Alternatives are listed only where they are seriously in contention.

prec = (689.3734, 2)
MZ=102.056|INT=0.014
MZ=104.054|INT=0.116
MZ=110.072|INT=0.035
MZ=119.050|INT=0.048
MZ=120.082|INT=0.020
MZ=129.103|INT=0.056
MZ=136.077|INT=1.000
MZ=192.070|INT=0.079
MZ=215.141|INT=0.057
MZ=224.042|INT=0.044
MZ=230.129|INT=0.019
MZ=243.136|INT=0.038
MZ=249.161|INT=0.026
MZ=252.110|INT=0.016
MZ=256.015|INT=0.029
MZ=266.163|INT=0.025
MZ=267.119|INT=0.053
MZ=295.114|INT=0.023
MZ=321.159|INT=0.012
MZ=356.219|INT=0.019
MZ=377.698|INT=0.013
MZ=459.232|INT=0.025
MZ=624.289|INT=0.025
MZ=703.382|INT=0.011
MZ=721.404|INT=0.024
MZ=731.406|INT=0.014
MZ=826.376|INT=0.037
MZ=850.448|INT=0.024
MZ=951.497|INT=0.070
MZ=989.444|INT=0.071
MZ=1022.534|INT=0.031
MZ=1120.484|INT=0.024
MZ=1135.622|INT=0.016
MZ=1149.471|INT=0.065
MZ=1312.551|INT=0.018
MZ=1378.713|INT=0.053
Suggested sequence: EILATEAQLSFR, 90%
Formula: C61H100N16O20 | Intensity explained: 14% | Bond coverage: 5 of 11 | From protein: Protein translocase subunit SecDF (secDF, O32047) | Position in protein: 105-116 | Taxon: Bacillus subtilis
Marked peaks:
MZ=102.056|INT=0.014 (a1)
MZ=104.054|INT=0.116 (unassigned)
MZ=110.072|INT=0.035 (unassigned)
MZ=119.050|INT=0.048 (unassigned)
MZ=120.082|INT=0.020 (imm. F)
MZ=129.103|INT=0.056 (unassigned)
MZ=136.077|INT=1.000 (unassigned)
MZ=192.070|INT=0.079 (unassigned)
MZ=215.141|INT=0.057 (a2)
MZ=224.042|INT=0.044 (unassigned)
MZ=230.129|INT=0.019 (unassigned)
MZ=243.136|INT=0.038 (b2)
MZ=249.161|INT=0.026 (unassigned)
MZ=252.110|INT=0.016 (unassigned)
MZ=256.015|INT=0.029 (unassigned)
MZ=266.163|INT=0.025 (unassigned)
MZ=267.119|INT=0.053 (unassigned)
MZ=295.114|INT=0.023 (unassigned)
MZ=321.159|INT=0.012 (unassigned)
MZ=356.219|INT=0.019 (b3)
MZ=377.698|INT=0.013 (unassigned)
MZ=459.232|INT=0.025 (unassigned)
MZ=624.289|INT=0.025 (unassigned)
MZ=703.382|INT=0.011 (unassigned)
MZ=721.404|INT=0.024 (y6)
MZ=731.406|INT=0.014 (unassigned)
MZ=826.376|INT=0.037 (unassigned)
MZ=850.448|INT=0.024 (y7)
MZ=951.497|INT=0.070 (y8)
MZ=989.444|INT=0.071 (unassigned)
MZ=1022.534|INT=0.031 (y9)
MZ=1120.484|INT=0.024 (unassigned)
MZ=1135.622|INT=0.016 (y10)
MZ=1149.471|INT=0.065 (unassigned)
MZ=1312.551|INT=0.018 (unassigned)
MZ=1378.713|INT=0.053 (unassigned)

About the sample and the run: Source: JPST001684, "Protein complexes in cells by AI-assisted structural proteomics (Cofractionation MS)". The sample under study is from Bacillus subtilis subsp. subtilis str. 168. Sample conditions: strain: 168. Enzymatic digestion was performed using trypsin. Instrument used: Q Exactive.